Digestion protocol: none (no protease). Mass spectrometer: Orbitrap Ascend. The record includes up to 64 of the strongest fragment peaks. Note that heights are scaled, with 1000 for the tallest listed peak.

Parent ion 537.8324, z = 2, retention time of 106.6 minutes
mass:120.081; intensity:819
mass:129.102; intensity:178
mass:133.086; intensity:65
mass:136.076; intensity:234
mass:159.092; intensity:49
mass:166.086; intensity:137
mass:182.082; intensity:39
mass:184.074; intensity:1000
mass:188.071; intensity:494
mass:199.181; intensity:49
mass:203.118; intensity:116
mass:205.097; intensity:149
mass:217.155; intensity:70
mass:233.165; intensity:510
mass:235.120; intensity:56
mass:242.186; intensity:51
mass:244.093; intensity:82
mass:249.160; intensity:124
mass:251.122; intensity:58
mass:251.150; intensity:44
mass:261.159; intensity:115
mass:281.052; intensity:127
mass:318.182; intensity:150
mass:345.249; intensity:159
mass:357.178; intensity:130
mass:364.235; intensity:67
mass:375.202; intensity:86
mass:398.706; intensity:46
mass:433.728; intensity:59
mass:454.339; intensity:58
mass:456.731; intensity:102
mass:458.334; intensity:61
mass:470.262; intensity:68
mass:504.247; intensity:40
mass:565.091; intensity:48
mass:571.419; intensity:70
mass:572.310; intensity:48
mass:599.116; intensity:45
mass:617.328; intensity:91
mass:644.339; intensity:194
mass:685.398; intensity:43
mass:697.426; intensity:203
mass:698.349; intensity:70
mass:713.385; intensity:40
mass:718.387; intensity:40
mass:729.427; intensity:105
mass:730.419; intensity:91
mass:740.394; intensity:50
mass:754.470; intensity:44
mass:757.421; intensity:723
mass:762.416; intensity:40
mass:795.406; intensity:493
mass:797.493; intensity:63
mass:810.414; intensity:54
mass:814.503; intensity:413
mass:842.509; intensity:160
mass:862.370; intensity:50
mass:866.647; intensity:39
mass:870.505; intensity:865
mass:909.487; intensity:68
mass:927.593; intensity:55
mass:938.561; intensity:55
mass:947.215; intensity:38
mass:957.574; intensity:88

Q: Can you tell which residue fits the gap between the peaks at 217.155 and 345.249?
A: Observed 128.094, residue mass 128.095, matched to lysine (K).

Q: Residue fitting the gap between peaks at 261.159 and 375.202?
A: The observed gap, 114.043, agrees with the residue mass of asparagine (N), 114.043.

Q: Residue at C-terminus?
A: V, that is, valine.

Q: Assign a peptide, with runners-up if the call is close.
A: FLNELIKVV
Conf.: 0.99

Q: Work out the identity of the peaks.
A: Imm-F (120.081), a2 (233.165), y7 (814.503), y3 (345.249), LNE internal (357.178), b2 (261.159), b5 (617.328), b6 (730.419), b8 (957.574), b3 (375.202), y2 (217.155), y5 (571.419), LNEL internal (470.262), y4 (458.334), LIKV internal (454.339), y8 (927.593), b6-NH3 (713.385), b4 (504.247)

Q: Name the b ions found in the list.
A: b2, b3, b4, b5, b6 and b8.

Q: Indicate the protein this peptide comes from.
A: ADP-ribosylation factor-binding protein GGA1 (GGA1, Q9UJY5), residues 90 to 98; it is shared, with other genes numbering 1.

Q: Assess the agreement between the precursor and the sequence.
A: Against the calculated m/z of 537.8315, the error is +1.6 ppm.